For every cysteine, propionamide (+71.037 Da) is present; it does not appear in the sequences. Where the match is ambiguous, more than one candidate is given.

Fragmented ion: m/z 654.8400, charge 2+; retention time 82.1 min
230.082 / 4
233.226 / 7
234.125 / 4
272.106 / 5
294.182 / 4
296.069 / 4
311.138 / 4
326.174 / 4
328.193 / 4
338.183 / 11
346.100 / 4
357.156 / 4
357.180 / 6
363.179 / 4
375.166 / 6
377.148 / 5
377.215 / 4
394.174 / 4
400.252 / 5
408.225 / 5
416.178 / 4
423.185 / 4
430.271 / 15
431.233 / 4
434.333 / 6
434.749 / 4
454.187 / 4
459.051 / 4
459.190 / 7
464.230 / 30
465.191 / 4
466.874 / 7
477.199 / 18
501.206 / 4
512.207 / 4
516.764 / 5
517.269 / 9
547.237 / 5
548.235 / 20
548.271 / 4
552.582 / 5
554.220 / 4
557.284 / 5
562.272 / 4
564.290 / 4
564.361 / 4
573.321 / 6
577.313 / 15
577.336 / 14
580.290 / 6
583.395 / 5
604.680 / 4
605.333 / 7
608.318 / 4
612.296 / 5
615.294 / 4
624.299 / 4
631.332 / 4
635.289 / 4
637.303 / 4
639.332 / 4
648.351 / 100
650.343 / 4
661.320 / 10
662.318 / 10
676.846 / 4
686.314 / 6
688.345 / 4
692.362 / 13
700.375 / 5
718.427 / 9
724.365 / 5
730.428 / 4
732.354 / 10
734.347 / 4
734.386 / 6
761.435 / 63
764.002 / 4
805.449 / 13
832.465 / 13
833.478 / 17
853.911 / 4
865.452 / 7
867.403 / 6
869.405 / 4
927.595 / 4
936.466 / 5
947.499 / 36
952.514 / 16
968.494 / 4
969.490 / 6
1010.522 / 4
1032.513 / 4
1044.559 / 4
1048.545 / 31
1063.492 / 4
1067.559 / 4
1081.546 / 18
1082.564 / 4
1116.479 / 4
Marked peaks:
y4+: 430.271
y5+ +F: 577.336
y6+ +D: 692.362
y7+ +L: 805.449
y8+ +F: 952.514
y9+ +E: 1081.546
b3+ +NLE: 357.180
b6+ +FLD: 732.354
Candidate: NLEFLDFPVSK, 0.90
Modified residues: none; Elemental formula: C62H93N13O18; Calculated mass: 1307.6762 Da; Matched intensity: 13%; Bond coverage: 6 of 10; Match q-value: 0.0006; From protein: Zinc finger protein 483 (ZNF483, Q8TF39); Location: 205-215; Neutral mass: 1307.665 Da; Residues whose order the peaks leave open: N1-L2, P8-K11

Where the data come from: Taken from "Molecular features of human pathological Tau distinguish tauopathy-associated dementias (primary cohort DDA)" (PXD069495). The sample under study is from Homo sapiens. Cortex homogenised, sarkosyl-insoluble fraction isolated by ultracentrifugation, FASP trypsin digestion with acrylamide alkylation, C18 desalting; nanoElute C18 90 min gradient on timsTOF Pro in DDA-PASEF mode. Digestion protease: trypsin. Source instrument: timsTOF Pro.